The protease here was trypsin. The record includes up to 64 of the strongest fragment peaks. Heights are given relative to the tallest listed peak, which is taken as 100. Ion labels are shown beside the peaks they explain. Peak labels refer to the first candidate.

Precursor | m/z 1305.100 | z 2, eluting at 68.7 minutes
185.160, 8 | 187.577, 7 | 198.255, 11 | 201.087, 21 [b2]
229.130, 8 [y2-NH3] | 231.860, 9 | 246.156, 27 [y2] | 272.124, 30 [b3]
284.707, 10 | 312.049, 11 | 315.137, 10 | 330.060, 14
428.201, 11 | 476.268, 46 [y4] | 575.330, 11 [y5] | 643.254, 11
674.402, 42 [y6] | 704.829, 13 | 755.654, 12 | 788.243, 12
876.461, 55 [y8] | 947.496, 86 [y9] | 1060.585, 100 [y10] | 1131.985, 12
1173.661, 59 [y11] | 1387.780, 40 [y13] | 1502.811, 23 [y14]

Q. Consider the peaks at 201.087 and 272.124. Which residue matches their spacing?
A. Gap: 71.037 | Match: alanine (A) | Residue mass: 71.037

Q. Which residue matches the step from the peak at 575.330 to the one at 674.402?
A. A gap of 99.072 fits valine (V), residue mass 99.068.

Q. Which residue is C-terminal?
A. Residue: arginine (R).

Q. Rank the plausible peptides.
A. AEAVC[+57.0215]DQDAM[+15.9949]DDVILASDVVMVAR - 0.99

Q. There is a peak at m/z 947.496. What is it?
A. The ion y9 accounts for m/z 947.496: the last 9 residues (ASDVVMVAR), charge 1+.

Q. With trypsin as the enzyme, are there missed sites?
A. None present.

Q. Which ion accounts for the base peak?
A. The ion at m/z 1060.585 is y10, corresponding to the last 10 residues (LASDVVMVAR), charge 1+.